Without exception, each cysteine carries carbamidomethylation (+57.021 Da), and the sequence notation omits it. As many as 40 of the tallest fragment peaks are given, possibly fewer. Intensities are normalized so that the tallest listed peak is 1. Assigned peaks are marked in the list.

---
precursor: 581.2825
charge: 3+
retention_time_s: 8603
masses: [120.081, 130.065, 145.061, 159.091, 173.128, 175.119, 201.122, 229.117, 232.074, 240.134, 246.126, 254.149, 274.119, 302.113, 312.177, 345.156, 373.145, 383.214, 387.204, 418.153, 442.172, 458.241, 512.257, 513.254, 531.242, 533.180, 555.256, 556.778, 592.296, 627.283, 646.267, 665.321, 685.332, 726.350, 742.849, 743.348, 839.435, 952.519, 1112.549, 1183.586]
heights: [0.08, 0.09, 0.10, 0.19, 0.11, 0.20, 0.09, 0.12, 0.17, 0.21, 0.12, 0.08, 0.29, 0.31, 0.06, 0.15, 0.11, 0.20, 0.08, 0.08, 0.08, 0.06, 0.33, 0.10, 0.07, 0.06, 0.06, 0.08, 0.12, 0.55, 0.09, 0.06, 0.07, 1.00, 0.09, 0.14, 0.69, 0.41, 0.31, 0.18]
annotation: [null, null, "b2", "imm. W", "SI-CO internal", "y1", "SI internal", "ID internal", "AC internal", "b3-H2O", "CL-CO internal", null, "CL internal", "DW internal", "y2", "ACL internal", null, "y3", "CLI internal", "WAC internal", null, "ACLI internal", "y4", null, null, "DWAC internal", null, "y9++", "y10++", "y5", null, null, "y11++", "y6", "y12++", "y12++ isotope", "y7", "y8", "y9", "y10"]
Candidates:
#1 GSIDWACLIVDEAHR [confident]
PTMs: only the fixed ones | Formula: C75H116N22O24S | Calculated mass: 1740.8254 Da | Precursor error: +0.2 ppm | Intensity explained: 89% | Backbone bonds with an ion: 13 of 14 | Protein match: Chromodomain-helicase-DNA-binding protein 4 (CHD4, Q14839) | Position in protein: 863-877 | Protein's organism: Homo sapiens | Residues the ladder does not order: G1-S2

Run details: Species sampled: Homo sapiens. The sample: strain: K562; treatment: none (nuclear proteome); extract: nuclear extract, FASP digest; method: label-free, SAX fractionation; fraction: SAX pH 3. Fragmentation type: HCD.